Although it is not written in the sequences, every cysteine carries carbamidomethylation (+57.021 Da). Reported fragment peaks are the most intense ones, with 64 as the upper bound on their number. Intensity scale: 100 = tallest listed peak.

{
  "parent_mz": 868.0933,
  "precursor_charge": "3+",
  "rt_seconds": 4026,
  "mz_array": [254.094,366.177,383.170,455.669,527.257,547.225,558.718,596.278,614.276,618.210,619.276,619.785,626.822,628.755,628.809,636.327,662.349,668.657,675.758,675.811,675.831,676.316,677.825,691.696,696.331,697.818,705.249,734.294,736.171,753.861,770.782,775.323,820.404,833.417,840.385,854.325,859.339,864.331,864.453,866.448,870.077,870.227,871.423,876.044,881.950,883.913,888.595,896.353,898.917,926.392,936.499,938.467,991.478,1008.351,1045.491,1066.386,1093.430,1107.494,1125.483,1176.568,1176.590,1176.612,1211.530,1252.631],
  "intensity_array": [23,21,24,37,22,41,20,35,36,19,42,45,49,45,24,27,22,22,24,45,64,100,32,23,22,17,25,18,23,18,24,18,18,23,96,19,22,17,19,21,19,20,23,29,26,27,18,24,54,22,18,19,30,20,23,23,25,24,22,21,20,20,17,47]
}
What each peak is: y7+ (864.453); y11+ (1252.631); y11++ (626.822); y14++ +HYI (833.417); y15++ +P (881.950); b3+ +HDL (366.177); b7+ (840.385); b10++ +PHY (619.276); b11++ +I (675.831); b18++ (1045.491); b5-H2O+ (596.278)
Top candidate: HDLFTPEPHYIPGYAGFFPQLR
Probability correct: 90%
Modified residues: none | Elemental formula: C126H172N30O31 | Calculated mass: 2601.2805 Da | Precursor error: -8.6 ppm | Share of listed intensity explained: 24% | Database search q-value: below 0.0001 | Precursor neutral mass: 2601.258 Da

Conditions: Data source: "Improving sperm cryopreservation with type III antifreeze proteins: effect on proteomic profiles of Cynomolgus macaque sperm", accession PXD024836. Recorded for this sample: organism: Macaca fascicularis; material: sperm. The protease used was trypsin. Which instrument? timsTOF Pro.